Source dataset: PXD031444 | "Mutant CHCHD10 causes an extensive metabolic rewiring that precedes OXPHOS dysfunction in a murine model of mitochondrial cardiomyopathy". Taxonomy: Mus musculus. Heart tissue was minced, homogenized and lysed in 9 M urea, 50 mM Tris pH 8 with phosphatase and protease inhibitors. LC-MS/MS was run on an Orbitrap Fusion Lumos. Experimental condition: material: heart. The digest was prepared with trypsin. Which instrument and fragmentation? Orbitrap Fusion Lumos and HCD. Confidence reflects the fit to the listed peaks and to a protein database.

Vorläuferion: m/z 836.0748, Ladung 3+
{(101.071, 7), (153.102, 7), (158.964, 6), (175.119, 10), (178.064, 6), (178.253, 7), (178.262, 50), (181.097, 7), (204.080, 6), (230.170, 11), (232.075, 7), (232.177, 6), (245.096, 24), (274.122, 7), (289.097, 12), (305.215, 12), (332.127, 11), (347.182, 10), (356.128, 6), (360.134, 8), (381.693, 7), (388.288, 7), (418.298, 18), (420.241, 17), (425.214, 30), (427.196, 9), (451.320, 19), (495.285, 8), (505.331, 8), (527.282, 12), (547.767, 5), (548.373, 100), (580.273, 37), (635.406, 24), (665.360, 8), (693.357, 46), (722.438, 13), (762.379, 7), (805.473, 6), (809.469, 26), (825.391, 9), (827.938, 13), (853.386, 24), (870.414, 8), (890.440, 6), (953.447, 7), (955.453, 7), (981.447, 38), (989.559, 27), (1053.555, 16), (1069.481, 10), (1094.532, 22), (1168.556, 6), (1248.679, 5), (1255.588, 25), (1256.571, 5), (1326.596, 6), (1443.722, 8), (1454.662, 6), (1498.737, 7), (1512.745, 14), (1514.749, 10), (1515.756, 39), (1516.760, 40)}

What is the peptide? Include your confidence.
1) [TMTpro]-DC[Carbamidomethyl]LC[Carbamidomethyl]QLC[Carbamidomethyl]AQPM[Oxidation]SSSPK[TMTpro] - 0.99

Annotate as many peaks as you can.
y1 (451.320); y2 (548.373); y3 (635.406); y4 (722.438); y5 (809.469); y7 (1053.555); y7²⁺ (527.282); b1 (420.241); b2 (580.273); b3 (693.357); b4 (853.386); b5 (981.447); b6 (1094.532); y7-CH4SO (989.559); y7-CH4SO²⁺ (495.285); y14-NH3²⁺ (955.453); a3 (665.360); a4 (825.391); a5 (953.447); C[Carbamidomethyl]A-CO internal (204.080); C[Carbamidomethyl]A internal (232.075); PM[Oxidation] internal (245.096); C[Carbamidomethyl]L internal (274.122); C[Carbamidomethyl]Q internal (289.097); PM[Oxidation]S internal (332.127); C[Carbamidomethyl]AQ internal (360.134); imm. Q (101.071); cleaved tag (305.215)

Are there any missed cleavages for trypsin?
None were missed.